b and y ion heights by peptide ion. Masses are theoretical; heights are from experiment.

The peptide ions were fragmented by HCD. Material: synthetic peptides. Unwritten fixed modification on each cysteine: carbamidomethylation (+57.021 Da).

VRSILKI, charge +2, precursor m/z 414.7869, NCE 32
(569.377, 100.0) [b5]
(456.293, 39.0) [b4]
(697.472, 32.0) [b6]
(260.197, 22.0) [y2]
(132.102, 20.0) [y1]
(343.209, 8.0) [b3]
(256.177, 5.0) [b2]
(349.240, 3.0) [b6 2+]

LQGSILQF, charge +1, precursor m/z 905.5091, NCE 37
(242.150, 100.0) [b2]
(386.203, 28.0) [b4]
(299.171, 26.0) [b3]
(294.145, 9.0) [y2]
(499.287, 7.0) [b5]
(166.086, 4.0) [y1]
(407.229, 2.0) [y3]

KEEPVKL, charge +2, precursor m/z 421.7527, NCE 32
(260.197, 100.0) [y2]
(583.309, 70.9) [b5]
(132.102, 45.8) [y1]
(387.187, 45.8) [b3]
(456.318, 41.7) [y4]
(484.240, 20.8) [b4]
(714.403, 20.8) [y6]
(711.404, 16.7) [b6]
(258.145, 12.5) [b2]
(585.361, 12.5) [y5]
(359.265, 8.3) [y3]

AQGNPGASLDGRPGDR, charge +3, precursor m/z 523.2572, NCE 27
(684.834, 100.0) [y14 2+]
(599.302, 77.0) [y12 2+]
(200.103, 16.0) [b2]
(656.324, 10.0) [y13 2+]
(329.175, 7.0) [y6 2+]
(550.776, 6.0) [y11 2+]
(371.167, 5.0) [b4]
(486.746, 4.0) [y9 2+]
(175.119, 3.0) [y1]
(257.124, 3.0) [b3]
(657.343, 3.0) [y6]
(444.220, 2.0) [y4]
(522.265, 2.0) [y10 2+]
(443.230, 1.0) [y8 2+]

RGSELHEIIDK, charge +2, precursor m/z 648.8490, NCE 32
(405.199, 100.0) [b7 2+]
(461.741, 59.0) [b8 2+]
(575.796, 40.0) [b10 2+]
(262.140, 37.0) [y2]
(809.390, 28.0) [b7]
(375.224, 23.0) [y3]
(922.474, 20.0) [b8]
(340.677, 18.0) [b6 2+]
(1035.558, 17.0) [b9]
(147.113, 16.0) [y1]
(488.308, 12.0) [y4]
(518.283, 12.0) [b9 2+]
(680.347, 12.0) [b6]
(1150.585, 10.0) [b10]
(543.289, 8.0) [b5]
(430.204, 7.0) [b4]
(617.350, 5.0) [y5]
(754.409, 3.0) [y6]
(867.493, 1.0) [y7]

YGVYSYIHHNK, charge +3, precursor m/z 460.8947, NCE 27
(609.307, 100.0) [y10 2+]
(531.262, 90.0) [y8 2+]
(221.092, 36.0) [b2]
(898.453, 32.0) [y7]
(449.730, 30.0) [y7 2+]
(535.274, 30.0) [y4]
(580.796, 26.0) [y9 2+]
(398.215, 22.0) [y3]
(648.358, 17.0) [y5]
(1061.516, 17.0) [y8]
(811.421, 16.0) [y6]
(261.156, 13.0) [y2]
(147.113, 9.0) [y1]
(320.160, 9.0) [b3]
(406.214, 8.0) [y6 2+]
(324.682, 2.0) [y5 2+]
(268.140, 1.0) [y4 2+]
(570.256, 1.0) [b5]

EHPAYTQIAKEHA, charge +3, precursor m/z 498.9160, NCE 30
(614.820, 100.0) [y11 2+]
(267.109, 76.0) [b2]
(555.289, 34.0) [y5]
(227.114, 19.0) [y2]
(668.373, 18.0) [y6]
(530.775, 13.0) [y9 2+]
(484.251, 11.0) [y4]
(570.296, 11.0) [b10 2+]
(566.293, 9.0) [y10 2+]
(897.479, 9.0) [y8]
(356.156, 8.0) [y3]
(598.262, 7.0) [b5]
(796.431, 6.0) [y7]
(1060.542, 6.0) [y9]
(449.243, 5.0) [y8 2+]
(827.368, 5.0) [b7]
(278.148, 4.0) [y5 2+]
(435.199, 4.0) [b4]
(1131.579, 4.0) [y10]
(334.690, 3.0) [y6 2+]
(699.310, 3.0) [b6]
(398.719, 2.0) [y7 2+]
(364.162, 1.0) [b3]